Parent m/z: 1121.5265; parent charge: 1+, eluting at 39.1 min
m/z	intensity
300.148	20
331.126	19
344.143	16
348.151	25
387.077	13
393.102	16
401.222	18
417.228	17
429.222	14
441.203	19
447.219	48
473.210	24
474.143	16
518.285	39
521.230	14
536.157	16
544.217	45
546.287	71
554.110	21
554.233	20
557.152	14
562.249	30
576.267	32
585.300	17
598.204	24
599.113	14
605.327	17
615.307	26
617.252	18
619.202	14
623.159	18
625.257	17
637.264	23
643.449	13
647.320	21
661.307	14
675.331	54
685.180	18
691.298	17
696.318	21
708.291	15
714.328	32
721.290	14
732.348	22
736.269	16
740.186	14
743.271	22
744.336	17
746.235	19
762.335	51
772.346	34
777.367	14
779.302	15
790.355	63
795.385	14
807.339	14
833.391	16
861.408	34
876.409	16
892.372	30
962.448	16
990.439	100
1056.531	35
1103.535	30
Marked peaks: 300.148 b3 | 344.143 int VED | 348.151 int EAF | 447.219 b4 | 546.287 b5 | 675.331 b6 | 772.346 b7-18 | 790.355 b7 | 833.391 a8 | 861.408 b8 | 962.448 a9 | 990.439 b9 | 1103.535 p-18
Top hit: VEAFVEDAEL
Confidence: 99%
Alternatives: n/a
Modified residues: none
Calculated monoisotopic mass: 1120.5288 Da
Precursor mass error: -8.6 ppm
Intensity explained: 34%
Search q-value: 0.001
Protein match: DNA mismatch repair protein Msh2 (MSH2, P43246)
Organism: Homo sapiens
Precursor neutral mass: 1120.519 Da
Residues the ladder does not order: V1-A3

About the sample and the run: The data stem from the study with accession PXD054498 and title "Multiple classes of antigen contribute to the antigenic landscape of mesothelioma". Organism: Homo sapiens. Recorded for this sample: material: pleural effusion cells; clinical group: epithelioid malignant pleural mesothelioma; extract: HLA class I peptides (W6/32 immunoprecipitation). The analysis was done without digesting the sample with a protease. Which instrument? Bruker Daltonics timsTOF series.